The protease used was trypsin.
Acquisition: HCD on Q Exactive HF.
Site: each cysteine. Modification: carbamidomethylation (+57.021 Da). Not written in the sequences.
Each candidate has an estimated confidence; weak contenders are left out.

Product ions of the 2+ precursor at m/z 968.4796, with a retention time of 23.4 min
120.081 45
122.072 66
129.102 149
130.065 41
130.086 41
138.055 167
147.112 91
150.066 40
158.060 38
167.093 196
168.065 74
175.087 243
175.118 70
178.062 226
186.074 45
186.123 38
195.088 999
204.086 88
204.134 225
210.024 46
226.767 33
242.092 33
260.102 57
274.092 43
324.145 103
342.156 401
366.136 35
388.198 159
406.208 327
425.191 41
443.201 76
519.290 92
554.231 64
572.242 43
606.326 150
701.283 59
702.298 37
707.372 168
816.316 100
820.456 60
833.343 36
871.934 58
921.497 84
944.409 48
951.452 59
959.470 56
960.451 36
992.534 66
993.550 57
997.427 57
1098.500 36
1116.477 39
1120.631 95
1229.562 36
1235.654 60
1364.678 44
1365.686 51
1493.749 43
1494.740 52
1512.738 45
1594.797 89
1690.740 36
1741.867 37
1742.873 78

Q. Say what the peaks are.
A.
y1 +K: 147.11
y2 +G: 204.13
y3 +W(ox): 406.21
y4 +L: 519.29
y5 +S: 606.33
y6 +T: 707.37
y7 +I: 820.46
y8 +T: 921.50
y9 +A: 992.53
y10 +K: 1120.63
y11 +D: 1235.65
y13 +EE: 1493.75
y14 +T: 1594.80
y15 +F: 1741.87
b2 +GH: 195.09
b3 +F: 342.16
b4 +T: 443.20
b5 +E: 572.24
b6 +E: 701.28
b7 +D: 816.32
b8 +K: 944.41
b10 +AT: 1116.48
b11 +I: 1229.56
y1-18: 129.10
y1-17: 130.09
y2-18: 186.12
y3-18: 388.20
b3-18: 324.15
b4-18: 425.19
b5-18: 554.23
b9-18: 997.43
b10-18: 1098.50
b14-18: 1512.74
a2: 167.09
precursor-18(2+): 959.47
int. W(ox)G: 260.10
Imm-F: 120.08
y13 isotope: 1494.74

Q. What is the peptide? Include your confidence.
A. GHFTEEDKATITSLW(ox)GK, high, 90%

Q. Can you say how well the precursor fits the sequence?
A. Since the calculated m/z is 968.4760, the error works out to +3.7 ppm.

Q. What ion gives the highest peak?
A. That's b2 at m/z 195.088, in other words the first 2 residues (GH), charge 1+.

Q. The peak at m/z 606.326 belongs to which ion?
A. Assignment for m/z 606.326: y5, i.e. the last 5 residues (SLWGK), charge 1+.